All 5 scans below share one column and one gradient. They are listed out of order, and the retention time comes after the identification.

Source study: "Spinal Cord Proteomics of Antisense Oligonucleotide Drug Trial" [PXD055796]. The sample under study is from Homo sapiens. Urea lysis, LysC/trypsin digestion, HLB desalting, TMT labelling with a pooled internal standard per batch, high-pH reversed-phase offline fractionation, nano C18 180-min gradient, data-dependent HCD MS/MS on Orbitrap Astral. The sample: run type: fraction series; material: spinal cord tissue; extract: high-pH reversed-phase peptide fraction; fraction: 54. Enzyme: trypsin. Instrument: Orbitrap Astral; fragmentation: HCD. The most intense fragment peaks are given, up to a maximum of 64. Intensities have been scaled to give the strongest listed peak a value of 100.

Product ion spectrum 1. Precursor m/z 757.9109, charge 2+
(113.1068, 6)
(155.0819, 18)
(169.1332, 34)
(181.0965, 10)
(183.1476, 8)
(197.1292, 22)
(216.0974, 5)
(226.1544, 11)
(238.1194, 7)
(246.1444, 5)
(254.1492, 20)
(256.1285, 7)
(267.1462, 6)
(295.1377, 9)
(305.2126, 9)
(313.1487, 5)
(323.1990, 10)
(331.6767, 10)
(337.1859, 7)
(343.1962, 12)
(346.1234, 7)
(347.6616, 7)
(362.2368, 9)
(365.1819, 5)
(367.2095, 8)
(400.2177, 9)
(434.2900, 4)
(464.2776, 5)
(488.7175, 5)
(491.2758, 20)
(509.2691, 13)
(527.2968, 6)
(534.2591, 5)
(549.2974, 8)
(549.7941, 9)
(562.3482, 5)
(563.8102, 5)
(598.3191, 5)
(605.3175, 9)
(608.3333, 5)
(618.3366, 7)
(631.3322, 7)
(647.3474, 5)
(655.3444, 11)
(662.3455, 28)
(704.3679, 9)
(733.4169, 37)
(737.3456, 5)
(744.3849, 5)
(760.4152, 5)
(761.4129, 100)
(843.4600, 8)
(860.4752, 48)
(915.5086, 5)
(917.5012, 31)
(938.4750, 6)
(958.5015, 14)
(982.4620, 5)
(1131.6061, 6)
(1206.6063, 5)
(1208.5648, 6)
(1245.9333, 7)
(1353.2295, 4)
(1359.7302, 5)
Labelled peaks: 246.1444 -> y3, 343.1962 -> y4, 400.2177 -> y5, 598.3191 -> y7, 655.3444 -> y8, 362.2368 -> b1, 491.2758 -> b2, 605.3175 -> b3, 662.3455 -> b4, 761.4129 -> b5, 860.4752 -> b6, 917.5012 -> b7, 744.3849 -> b5-NH3, 843.4600 -> b6-NH3, 733.4169 -> a5, 155.0819 -> internal GP, 169.1332 -> internal PV-CO, 197.1292 -> internal PV, 238.1194 -> internal GPT-H2O, 254.1492 -> internal VGP, 256.1285 -> internal GPT, 313.1487 -> internal GPTG, 509.2691 -> internal PTGPVG, 305.2126 -> cleaved tag
Proposed sequence: (tmtpro)-GENGVVGPTGPVGA
Probability correct: 0.99
Also possible: none in contention
RT: 5.5 min

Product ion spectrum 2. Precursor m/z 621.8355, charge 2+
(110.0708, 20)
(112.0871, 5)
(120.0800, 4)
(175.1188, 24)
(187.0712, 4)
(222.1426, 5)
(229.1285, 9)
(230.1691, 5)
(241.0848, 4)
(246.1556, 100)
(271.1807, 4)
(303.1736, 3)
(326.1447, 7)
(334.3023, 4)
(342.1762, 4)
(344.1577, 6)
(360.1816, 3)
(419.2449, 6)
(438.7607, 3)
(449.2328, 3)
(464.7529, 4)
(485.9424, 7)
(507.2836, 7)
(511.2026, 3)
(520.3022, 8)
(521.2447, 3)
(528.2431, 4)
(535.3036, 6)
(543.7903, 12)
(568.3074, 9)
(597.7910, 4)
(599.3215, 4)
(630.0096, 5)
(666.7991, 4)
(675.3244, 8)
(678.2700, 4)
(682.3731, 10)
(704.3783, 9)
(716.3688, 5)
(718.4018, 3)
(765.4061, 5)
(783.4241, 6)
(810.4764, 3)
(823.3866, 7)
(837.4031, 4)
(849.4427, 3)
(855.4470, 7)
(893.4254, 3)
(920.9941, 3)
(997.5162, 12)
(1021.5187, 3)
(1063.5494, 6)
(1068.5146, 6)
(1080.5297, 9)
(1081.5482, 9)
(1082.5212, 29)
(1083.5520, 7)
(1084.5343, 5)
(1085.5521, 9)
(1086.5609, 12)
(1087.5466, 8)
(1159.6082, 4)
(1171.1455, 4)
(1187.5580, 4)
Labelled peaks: 175.1188 -> y1, 246.1556 -> y2, 837.4031 -> y7, 535.3036 -> b2, 682.3731 -> b3, 783.4241 -> b4, 997.5162 -> b6, 229.1285 -> y2-NH3, 344.1577 -> y3-NH3, 765.4061 -> b4-H2O, 112.0871 -> imm(R-NH3), 120.0800 -> imm(F)
Proposed sequence: (tmtpro)-TEFTVDAR
Probability correct: 0.99
Also possible: none in contention
RT: 3.3 min

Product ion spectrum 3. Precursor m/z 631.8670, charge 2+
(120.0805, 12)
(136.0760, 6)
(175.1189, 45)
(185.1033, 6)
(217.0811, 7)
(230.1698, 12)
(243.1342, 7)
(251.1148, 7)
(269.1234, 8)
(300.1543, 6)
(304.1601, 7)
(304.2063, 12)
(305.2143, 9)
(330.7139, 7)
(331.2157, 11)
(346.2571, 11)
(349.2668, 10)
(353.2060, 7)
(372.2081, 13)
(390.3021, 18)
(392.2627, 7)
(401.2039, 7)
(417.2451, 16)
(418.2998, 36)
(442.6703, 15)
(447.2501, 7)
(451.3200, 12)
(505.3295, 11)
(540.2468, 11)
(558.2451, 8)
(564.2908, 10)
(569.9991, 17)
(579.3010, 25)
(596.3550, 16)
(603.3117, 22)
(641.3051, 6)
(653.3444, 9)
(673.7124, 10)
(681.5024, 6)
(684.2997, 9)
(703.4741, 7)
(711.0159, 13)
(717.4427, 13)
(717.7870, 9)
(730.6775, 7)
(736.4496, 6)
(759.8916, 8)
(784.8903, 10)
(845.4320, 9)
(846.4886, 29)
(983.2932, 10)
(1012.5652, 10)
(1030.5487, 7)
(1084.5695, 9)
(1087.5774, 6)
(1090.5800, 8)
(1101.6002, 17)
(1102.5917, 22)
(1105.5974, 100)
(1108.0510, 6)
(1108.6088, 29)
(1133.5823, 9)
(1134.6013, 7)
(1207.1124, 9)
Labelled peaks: 175.1189 -> y1, 304.1601 -> y2, 417.2451 -> y3, 603.3117 -> y5, 845.4320 -> y7, 418.2998 -> b1, 717.4427 -> b4, 846.4886 -> b5, 390.3021 -> a1, 300.1543 -> internal LEG, 305.2143 -> cleaved tag
Proposed sequence: (tmtpro)-ILEGELER
Probability correct: 0.99
Also possible: none in contention
RT: 6.0 min

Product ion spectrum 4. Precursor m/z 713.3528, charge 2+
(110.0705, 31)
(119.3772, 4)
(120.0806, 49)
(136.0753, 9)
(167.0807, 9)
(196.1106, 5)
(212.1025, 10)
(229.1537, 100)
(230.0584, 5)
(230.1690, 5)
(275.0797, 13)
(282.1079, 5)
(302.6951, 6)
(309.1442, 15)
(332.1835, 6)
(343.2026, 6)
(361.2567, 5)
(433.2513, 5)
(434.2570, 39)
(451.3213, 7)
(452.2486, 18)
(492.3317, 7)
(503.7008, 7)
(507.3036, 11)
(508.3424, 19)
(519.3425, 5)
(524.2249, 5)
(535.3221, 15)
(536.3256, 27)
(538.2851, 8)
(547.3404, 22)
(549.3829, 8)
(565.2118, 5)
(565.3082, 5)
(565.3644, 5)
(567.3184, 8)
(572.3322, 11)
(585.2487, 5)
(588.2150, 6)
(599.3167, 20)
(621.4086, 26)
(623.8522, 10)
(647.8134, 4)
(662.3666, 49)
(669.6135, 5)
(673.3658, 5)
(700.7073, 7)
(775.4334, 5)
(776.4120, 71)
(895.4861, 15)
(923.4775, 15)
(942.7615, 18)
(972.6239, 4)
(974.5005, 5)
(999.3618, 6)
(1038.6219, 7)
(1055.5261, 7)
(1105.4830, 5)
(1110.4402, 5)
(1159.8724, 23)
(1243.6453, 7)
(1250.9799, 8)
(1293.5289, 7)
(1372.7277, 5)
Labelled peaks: 229.1537 -> y2, 434.2570 -> b1, 547.3404 -> b2, 662.3666 -> b3, 776.4120 -> b4, 923.4775 -> b5, 519.3425 -> a2, 895.4861 -> a5, 212.1025 -> internal NP, 275.0797 -> internal C(cam)N, 120.0806 -> imm(F)
Proposed sequence: (tmtpro)-ELDNFC(cam)NPI
Probability correct: 0.99
Also possible: none in contention
RT: 10.2 min

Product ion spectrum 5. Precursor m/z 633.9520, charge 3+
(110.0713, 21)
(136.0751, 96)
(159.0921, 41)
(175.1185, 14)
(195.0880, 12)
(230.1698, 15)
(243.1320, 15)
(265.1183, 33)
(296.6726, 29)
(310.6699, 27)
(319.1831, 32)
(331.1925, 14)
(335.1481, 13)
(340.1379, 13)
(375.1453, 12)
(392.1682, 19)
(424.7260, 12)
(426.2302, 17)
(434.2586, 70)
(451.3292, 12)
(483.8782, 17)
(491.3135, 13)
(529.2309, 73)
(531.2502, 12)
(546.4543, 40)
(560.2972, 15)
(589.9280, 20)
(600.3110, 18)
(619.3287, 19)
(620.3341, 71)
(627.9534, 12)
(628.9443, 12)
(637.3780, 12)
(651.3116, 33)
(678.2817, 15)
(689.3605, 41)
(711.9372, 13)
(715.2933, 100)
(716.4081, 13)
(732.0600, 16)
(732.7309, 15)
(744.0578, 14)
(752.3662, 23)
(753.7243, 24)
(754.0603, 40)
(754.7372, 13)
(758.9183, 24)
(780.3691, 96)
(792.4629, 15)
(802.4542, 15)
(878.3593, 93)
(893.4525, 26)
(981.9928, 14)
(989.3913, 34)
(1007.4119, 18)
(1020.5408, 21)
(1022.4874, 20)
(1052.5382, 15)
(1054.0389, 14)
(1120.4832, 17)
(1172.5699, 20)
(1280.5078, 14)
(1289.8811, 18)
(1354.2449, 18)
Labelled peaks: 175.1185 -> y1, 335.1481 -> y2, 392.1682 -> y3, 529.2309 -> y4, 265.1183 -> y4++, 715.2933 -> y6, 878.3593 -> y7, 1007.4119 -> y8, 1120.4832 -> y9, 1280.5078 -> y10, 434.2586 -> b1, 620.3341 -> b2, 780.3691 -> b3, 893.4525 -> b4, 1022.4874 -> b5, 375.1453 -> y3-NH3, 989.3913 -> y8-H2O, 752.3662 -> a3, 627.9534 -> precursor-H2O+++, 195.0880 -> internal HG, 243.1320 -> internal LE, 110.0713 -> imm(H), 136.0751 -> imm(Y), 159.0921 -> imm(W)
Proposed sequence: (tmtpro)-EWC(cam)LEYGEHGC(cam)R
Probability correct: 0.99
Also possible: none in contention
RT: 3.8 min